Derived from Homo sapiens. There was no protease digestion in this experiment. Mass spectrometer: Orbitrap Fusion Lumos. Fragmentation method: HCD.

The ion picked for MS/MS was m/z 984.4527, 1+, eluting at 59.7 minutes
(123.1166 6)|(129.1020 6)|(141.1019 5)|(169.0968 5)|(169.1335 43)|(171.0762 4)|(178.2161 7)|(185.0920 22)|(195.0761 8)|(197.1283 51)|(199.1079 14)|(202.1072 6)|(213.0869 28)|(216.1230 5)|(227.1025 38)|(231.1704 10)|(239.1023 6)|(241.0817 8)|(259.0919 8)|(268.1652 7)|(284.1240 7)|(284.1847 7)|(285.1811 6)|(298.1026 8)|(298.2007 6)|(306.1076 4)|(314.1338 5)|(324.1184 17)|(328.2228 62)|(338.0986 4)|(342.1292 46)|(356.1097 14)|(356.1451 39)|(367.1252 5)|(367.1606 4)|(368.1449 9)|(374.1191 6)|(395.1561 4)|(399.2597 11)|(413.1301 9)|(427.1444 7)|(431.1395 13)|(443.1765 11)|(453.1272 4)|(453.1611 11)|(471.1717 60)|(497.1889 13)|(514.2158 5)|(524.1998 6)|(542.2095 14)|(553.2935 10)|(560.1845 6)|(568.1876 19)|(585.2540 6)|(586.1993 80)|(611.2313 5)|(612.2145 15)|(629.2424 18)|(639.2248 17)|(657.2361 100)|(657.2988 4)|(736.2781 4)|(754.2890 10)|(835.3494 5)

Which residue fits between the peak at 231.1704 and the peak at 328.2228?
Taking the difference yields 97.0524, in agreement with proline (P), residue mass 97.0528.

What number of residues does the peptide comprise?
Length: 9 residues.

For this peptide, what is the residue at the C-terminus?
The residue is leucine or isoleucine (L/I).

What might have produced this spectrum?
DPEEDAPVL
Confidence: 0.99
Alternatives: none in contention

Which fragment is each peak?
- y(2) +VL, 231.17
- y(3) +P, 328.22
- y(4) +A, 399.26
- b(2) +DP, 213.09
- b(3) +E, 342.13
- b(4) +E, 471.17
- b(5) +D, 586.20
- b(6) +A, 657.24
- b(7) +P, 754.29
- b(4)-H2O, 453.16
- b(5)-H2O, 568.19
- b(6)-H2O, 639.22
- b(7)-H2O, 736.28
- b(8)-H2O, 835.35
- a(2), 185.09
- a(3), 314.13
- a(4), 443.18
- a(6), 629.24
- int AP-CO, 141.10
- int AP, 169.10
- int PV-CO, 169.13
- int PV, 197.13
- int PE-CO, 199.11
- int PE, 227.10
- int EE-H2O, 241.08
- int EE, 259.09
- int APV, 268.17
- int DAP, 284.12
- int EED-H2O, 356.11
- int PEE, 356.15
- int EED, 374.12
- int PEEDA, 542.21

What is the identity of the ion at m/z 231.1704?
m/z 231.1704 = y(2); the last 2 residues (VL), charge 1+.

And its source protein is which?
Pre-mRNA-processing-splicing factor 8 (PRPF8, Q6P2Q9), residues 196 to 204.

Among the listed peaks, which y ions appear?
y2, y3 and y4.